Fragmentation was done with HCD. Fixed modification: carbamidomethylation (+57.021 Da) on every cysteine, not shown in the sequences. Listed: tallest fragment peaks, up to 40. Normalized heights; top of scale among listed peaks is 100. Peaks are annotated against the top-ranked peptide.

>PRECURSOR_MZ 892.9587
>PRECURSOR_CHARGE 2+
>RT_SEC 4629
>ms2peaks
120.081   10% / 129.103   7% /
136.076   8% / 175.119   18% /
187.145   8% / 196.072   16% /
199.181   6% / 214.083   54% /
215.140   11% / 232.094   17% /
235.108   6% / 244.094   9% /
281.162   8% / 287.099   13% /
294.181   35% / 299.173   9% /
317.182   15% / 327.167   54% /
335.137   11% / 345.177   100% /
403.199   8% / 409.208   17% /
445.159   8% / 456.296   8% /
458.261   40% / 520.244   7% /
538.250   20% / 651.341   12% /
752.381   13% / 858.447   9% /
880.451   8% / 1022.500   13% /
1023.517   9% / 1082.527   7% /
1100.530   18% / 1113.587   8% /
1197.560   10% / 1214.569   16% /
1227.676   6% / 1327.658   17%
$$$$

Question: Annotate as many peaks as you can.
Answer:
y2	294.181
y3	409.208
y4	538.250
y5	651.341
y6	752.381
y7	880.451
y9	1100.530
y10	1214.569
y11	1327.658
b2	232.094
b3	345.177
b4	458.261
y1-H2O	129.103
y4-H2O	520.244
y9-H2O	1082.527
y10-NH3	1197.560
b2-H2O	214.083
b3-H2O	327.167
a3	317.182
internal TL-CO	187.145
internal TL	215.140
internal NGY	335.137
immonium F	120.081
immonium Y	136.076

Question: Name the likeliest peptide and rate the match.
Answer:
1. (+43.01)-STLLLNGYQTLEDFK: 99%

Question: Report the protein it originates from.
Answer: SAM and SH3 domain-containing protein 3 (SASH3, O75995), residues 271 to 285.